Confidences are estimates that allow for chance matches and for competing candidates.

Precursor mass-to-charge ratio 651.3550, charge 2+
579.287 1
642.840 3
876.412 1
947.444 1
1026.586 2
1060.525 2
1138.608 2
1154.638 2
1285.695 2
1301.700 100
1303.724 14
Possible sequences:
- KIIADSNGKVQE	probable, 90%
Formula: C55H96N16O20; Monoisotopic mass: 1300.6987 Da; Precursor mass error: -2.5 ppm; Intensity explained: 85%; Backbone bonds with an ion: 5 of 11; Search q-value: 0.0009; Source protein: NADPH:adrenodoxin oxidoreductase, mitochondrial (CELE_Y62E10A.6, Q9U1X0); Protein positions: 293-304; Precursor neutral mass: 1300.695 Da
Annotation:
579.287 1 unassigned
642.840 3 precursor-NH3++
876.412 1 y_8
947.444 1 y_9
1026.586 2 b_10
1060.525 2 y_10
1138.608 2 unassigned
1154.638 2 b_11
1285.695 2 unassigned
1301.700 100 precursor
1303.724 14 unassigned

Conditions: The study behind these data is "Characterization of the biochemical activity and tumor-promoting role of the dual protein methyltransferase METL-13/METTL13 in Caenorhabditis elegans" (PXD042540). The sample under study is from Caenorhabditis elegans. The protease here was Glu-C.